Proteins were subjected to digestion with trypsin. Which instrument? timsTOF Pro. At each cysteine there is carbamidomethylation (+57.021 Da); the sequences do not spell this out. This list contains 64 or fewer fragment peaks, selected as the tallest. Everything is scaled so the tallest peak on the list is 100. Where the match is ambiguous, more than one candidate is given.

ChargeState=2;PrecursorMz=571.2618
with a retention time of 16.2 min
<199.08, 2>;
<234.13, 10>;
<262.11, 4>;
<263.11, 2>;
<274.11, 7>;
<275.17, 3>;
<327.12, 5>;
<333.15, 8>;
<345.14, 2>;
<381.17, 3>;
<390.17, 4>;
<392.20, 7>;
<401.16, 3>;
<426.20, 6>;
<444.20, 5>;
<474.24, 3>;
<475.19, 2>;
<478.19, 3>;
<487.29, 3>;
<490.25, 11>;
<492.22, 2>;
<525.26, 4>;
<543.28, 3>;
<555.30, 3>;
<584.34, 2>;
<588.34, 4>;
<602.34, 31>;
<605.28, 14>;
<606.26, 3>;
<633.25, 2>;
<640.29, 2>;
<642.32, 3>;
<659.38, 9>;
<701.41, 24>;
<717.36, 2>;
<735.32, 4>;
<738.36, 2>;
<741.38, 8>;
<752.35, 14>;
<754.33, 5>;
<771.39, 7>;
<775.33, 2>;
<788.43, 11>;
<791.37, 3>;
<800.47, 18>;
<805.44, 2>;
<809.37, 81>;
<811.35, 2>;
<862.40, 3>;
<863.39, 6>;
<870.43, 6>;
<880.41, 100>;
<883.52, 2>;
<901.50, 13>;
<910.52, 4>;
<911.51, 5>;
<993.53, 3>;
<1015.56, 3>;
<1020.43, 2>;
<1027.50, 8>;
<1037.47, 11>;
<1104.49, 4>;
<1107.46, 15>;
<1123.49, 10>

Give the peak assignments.
275.17 → y2
490.25 → y4
605.28 → y5
752.35 → y6
809.37 → y7
880.41 → y8
1027.50 → y9
262.11 → b2
333.15 → b3
735.32 → y6-NH3
791.37 → y7-H2O
862.40 → y8-H2O
863.39 → y8-NH3
234.13 → a2
478.19 → int(FDSQ)

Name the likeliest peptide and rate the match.
NFAGFDSQQK
Reliability: 0.99
Also possible: none found

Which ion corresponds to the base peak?
The peak at m/z 880.41 is y8: the last 8 residues (AGFDSQQK), charge 1+.

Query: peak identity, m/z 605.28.
The annotation at m/z 605.28 is y5, which stands for the last 5 residues (DSQQK), charge 1+.

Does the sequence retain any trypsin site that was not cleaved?
Missed sites: 0.